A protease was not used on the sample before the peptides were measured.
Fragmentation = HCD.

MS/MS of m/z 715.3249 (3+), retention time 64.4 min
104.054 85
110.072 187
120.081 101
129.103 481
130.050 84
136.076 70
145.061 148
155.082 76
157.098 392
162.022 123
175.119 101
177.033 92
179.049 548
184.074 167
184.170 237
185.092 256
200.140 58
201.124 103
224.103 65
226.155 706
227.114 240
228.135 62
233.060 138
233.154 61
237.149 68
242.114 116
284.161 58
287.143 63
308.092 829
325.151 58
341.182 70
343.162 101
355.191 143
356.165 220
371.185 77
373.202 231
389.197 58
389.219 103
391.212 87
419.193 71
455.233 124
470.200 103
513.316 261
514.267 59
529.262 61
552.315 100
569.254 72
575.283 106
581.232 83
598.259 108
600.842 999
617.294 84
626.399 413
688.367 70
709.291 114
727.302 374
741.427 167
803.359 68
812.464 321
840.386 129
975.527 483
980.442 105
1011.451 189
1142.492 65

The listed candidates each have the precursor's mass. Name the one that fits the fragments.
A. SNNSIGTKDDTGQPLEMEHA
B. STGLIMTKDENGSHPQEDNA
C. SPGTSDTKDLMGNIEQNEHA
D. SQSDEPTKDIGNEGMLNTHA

C. b and y ions matched to peaks: 2 for A, 0 for B, 11 for C and 1 for D.

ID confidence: 0.99
Peak assignments:
* 227.114 = y2
* 470.200 = y4
* 598.259 = y5
* 727.302 = y6
* 840.386 = y7
* 1011.451 = y9
* 1142.492 = y10
* 980.442 = y18++
* 185.092 = b2
* 242.114 = b3
* 343.162 = b4
* 581.232 = y5-NH3
* 709.291 = y6-H2O
* 224.103 = b3-H2O
* 325.151 = b4-H2O
* 157.098 = a2
* 104.054 = immonium M
* 110.072 = immonium H